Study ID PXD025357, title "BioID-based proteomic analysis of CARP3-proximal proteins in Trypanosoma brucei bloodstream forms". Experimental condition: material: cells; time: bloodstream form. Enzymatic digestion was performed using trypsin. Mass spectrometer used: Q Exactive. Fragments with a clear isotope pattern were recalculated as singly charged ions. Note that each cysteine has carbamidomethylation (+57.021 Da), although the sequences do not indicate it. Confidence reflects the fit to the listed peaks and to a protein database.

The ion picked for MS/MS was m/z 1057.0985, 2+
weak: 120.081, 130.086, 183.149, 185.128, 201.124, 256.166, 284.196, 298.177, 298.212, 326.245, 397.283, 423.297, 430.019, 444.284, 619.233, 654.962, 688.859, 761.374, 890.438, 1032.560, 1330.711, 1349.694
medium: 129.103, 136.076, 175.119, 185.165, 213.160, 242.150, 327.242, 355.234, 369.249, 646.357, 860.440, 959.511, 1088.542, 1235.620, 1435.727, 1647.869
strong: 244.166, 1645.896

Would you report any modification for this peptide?
No modification to report.

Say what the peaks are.
175.119 -> y1+; 646.357 -> y6+; 761.374 -> y7+; 860.440 -> y8+; 959.511 -> y9+; 1088.542 -> y10+; 1235.620 -> y11+; 1435.727 -> y13+; 1645.896 -> y15+; 213.160 -> b2+; 326.245 -> b3+; 397.283 -> b4+; 1330.711 -> y12-H2O+; 185.165 -> a2+; 185.128 -> internal-IA; 201.124 -> internal-IS; 256.166 -> internal-IAA; 298.177 -> internal-PIS; 298.212 -> internal-LIA; 369.249 -> internal-LIAA; 120.081 -> imm. F

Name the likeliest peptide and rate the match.
VLIAAPISLFEVVDGTAIER, almost certain, 99%

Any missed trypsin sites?
No missed cleavages.